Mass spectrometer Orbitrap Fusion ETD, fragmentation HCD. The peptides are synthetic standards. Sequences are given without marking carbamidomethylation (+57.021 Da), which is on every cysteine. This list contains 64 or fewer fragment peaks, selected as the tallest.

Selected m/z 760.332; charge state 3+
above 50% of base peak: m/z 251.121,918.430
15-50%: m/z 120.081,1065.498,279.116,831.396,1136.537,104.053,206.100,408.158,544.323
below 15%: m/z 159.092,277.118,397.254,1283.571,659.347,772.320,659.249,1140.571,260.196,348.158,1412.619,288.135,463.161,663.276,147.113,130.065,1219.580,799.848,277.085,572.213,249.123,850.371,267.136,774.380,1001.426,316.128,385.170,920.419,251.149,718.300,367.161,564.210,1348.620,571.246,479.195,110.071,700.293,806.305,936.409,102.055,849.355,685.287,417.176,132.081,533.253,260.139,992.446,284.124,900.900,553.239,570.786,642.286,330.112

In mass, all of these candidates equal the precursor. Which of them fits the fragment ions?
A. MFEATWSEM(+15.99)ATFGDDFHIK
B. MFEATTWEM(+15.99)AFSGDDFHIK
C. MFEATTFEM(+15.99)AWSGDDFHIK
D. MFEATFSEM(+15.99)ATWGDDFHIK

B

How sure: secure
Labelled peaks: 102.055 imm. E, 104.053 imm. M, 110.071 imm. H, 120.081 imm. F, 147.113 y1+, 159.092 imm. W, 249.123 int(FE-CO), 251.121 a2+, 251.149 int(HI), 260.139 int(TW-CO), 260.196 y2+, 277.085 int(EM(+15.99)), 277.118 int(FE), 279.116 b2+, 288.135 int(TW), 316.128 int(WE), 348.158 int(FEA), 397.254 y3+, 408.158 b3+, 417.176 int(TWE), 463.161 int(WEM(+15.99)), 479.195 b4+, 533.253 y9++, 544.323 y4+, 564.210 int(TWEM(+15.99)), 642.286 y11++, 659.347 y5+, 663.276 b6-H2O+, 774.380 y6+, 799.848 y13++, 831.396 y7+, 849.355 b7-H2O+, 850.371 y14++, 900.900 y15++, 918.430 y8+, 936.409 y16++, 1065.498 y9+, 1136.537 y10+, 1219.580 y11-CH4SO+, 1283.571 y11+, 1348.620 y12-CH4SO+, 1412.619 y12+